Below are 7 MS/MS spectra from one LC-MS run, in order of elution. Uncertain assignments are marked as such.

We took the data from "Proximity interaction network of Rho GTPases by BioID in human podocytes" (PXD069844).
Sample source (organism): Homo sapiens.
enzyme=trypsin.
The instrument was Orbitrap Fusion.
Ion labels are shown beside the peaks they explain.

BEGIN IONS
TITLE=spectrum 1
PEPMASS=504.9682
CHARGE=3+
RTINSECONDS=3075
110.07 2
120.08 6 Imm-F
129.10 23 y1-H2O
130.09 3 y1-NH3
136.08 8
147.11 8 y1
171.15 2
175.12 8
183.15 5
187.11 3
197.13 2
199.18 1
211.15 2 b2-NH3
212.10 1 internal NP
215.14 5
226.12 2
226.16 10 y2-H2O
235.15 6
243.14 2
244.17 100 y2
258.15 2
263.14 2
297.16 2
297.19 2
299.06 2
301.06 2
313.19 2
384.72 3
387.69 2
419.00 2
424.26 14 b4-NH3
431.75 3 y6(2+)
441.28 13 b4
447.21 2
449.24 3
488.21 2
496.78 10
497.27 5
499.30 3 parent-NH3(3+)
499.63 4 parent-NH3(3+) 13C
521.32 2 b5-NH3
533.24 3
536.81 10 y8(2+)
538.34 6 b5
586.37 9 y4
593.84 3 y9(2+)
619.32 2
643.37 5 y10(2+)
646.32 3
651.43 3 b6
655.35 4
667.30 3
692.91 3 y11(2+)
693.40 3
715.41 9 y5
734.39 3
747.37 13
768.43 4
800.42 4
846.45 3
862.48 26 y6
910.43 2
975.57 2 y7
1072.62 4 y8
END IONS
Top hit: KVVNPLFEK(cm)RPK
Confidence: moderate
Measured neutral mass: 1511.883 Da

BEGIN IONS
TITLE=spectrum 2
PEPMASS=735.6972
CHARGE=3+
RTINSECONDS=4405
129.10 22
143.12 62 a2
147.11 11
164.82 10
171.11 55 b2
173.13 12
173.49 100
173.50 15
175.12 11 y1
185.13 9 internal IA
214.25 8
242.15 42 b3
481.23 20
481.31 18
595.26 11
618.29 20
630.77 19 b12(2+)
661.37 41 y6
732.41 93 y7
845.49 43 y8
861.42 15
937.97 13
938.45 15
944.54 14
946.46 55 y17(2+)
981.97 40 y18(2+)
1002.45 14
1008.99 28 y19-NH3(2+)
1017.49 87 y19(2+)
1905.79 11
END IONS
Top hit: AVAAGNSC(cm)RQEDVIATANLSR isolated at M+1
Confidence: high
Formula: C88H150N30O34S | Calculated mass: 2203.0651 Da | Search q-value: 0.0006 | Measured neutral mass: 2204.070 Da (M+1 peak)

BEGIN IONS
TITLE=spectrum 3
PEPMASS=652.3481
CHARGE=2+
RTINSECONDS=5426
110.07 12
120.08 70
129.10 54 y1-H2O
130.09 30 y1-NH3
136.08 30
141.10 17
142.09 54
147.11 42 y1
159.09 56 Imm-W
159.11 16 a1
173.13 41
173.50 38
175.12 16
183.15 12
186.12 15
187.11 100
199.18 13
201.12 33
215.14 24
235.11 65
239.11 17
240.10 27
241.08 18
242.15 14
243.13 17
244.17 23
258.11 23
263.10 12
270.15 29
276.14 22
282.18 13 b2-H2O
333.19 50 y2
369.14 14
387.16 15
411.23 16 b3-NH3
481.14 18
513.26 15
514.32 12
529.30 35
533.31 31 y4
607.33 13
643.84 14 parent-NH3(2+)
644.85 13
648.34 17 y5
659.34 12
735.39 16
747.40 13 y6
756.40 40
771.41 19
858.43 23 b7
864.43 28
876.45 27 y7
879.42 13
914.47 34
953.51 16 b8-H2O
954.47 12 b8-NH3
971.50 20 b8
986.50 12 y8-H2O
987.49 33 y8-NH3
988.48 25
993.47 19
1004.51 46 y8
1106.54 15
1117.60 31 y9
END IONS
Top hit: K(cm)LQEVDSLWK
Confidence: moderate
Measured neutral mass: 1302.682 Da

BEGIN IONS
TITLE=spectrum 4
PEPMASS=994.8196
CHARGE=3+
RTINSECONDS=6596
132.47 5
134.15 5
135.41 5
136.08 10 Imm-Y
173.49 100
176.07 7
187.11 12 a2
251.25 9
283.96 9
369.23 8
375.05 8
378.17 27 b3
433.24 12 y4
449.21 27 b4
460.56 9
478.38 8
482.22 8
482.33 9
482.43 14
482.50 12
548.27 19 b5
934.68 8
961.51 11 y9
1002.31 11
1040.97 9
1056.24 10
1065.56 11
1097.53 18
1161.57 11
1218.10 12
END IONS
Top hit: DVYAVLQLEAEEKEM(ox)QQSEAQINTAK isolated at M+1
Confidence: low
Measured neutral mass: 2981.437 Da (M+1 peak)

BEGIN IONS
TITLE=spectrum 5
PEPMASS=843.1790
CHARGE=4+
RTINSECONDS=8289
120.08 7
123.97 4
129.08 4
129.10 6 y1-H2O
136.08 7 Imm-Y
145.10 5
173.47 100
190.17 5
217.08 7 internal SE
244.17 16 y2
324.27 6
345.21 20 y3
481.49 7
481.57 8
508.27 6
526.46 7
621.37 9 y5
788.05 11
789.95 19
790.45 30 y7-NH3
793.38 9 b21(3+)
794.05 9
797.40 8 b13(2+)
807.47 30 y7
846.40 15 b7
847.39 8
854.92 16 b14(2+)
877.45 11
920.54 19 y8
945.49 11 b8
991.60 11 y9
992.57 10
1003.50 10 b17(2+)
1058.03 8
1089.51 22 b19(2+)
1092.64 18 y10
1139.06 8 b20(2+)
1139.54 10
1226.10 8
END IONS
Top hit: M(ox)KDNDLLVSELYRDPAEDGVTALSVYLTPK isolated at M+1
Confidence: high
Formula: C148H238N36O51S | Calculated mass: 3367.6857 Da | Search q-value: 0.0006 | Source protein: SH3KBP1-binding protein 1 (SHKBP1, Q8TBC3) | Measured neutral mass: 3368.687 Da (M+1 peak)

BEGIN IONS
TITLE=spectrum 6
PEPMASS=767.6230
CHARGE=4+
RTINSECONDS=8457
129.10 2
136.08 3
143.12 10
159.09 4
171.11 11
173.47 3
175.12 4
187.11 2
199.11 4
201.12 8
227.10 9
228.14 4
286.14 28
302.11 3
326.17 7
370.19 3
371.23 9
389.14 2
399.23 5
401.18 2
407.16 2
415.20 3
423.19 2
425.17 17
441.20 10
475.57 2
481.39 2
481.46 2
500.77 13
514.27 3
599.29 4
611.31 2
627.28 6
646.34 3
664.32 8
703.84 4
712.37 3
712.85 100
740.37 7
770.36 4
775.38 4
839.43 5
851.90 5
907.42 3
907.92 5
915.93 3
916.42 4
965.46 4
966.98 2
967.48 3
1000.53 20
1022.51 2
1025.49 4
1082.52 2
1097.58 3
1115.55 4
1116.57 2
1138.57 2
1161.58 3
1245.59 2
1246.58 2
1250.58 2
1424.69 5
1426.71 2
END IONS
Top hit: no reliable match
Measured neutral mass: 3066.463 Da

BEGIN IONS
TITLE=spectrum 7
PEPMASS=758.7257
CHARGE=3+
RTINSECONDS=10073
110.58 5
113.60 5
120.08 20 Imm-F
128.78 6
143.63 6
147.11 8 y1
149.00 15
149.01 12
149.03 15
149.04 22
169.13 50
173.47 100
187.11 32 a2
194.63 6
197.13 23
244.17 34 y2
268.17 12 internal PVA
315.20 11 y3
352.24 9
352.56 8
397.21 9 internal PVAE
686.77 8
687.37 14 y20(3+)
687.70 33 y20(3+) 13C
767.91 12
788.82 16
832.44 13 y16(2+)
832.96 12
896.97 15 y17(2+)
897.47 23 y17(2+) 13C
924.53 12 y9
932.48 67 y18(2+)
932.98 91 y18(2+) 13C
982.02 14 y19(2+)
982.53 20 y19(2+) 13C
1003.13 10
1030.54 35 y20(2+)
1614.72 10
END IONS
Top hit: DVPVAEEVSALFAGELNPVAPK with a sodium ion in place of a proton (+21.982 Da) (unlocalised)
Confidence: low
Measured neutral mass: 2273.155 Da